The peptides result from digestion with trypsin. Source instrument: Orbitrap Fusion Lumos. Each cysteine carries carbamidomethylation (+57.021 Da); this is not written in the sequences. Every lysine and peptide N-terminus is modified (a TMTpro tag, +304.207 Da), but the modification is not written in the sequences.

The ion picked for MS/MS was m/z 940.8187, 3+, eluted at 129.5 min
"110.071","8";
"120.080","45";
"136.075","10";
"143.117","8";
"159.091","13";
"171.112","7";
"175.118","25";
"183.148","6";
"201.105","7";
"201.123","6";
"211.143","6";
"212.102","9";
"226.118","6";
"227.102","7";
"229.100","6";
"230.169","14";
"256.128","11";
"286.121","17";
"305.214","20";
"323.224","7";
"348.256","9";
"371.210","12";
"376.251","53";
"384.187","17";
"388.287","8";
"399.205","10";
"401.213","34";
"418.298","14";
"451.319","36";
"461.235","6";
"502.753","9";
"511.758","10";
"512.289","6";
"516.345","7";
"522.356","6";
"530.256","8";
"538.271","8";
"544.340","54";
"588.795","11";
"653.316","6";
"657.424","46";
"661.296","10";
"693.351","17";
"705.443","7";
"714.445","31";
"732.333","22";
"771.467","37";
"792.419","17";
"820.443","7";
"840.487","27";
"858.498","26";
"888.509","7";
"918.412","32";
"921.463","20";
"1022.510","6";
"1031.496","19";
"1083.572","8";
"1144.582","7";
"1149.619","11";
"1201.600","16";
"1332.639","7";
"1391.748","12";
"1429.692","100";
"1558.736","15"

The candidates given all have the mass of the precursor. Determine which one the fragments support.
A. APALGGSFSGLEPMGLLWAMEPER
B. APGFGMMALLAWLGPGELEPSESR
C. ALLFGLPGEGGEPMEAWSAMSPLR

Answer: A, APALGGSFSGLEPMGLLWAMEPER.

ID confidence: almost certain, 99%
What each peak is: 120.08 Imm-F; 143.12 LG-CO internal; 159.09 Imm-W; 171.11 LG internal; 175.12 y1; 201.11 PM-CO internal; 227.10 EP internal; 229.10 PM internal; 286.12 PMG internal; 305.21 cleaved tag; 348.26 a1; 376.25 b1; 384.19 y3-NH3; 399.21 PMGL internal; 401.21 y3; 512.29 PMGLL internal; 516.35 a3; 530.26 y4; 544.34 b3; 657.42 b4; 661.30 y5; 714.45 b5; 732.33 y6; 771.47 b6; 840.49 b7-H2O; 858.50 b7; 918.41 y7; 1031.50 y8; 1144.58 y9; 1149.62 b10; 1201.60 y10; 1332.64 y11; 1391.75 b12; 1429.69 y12; 1558.74 y13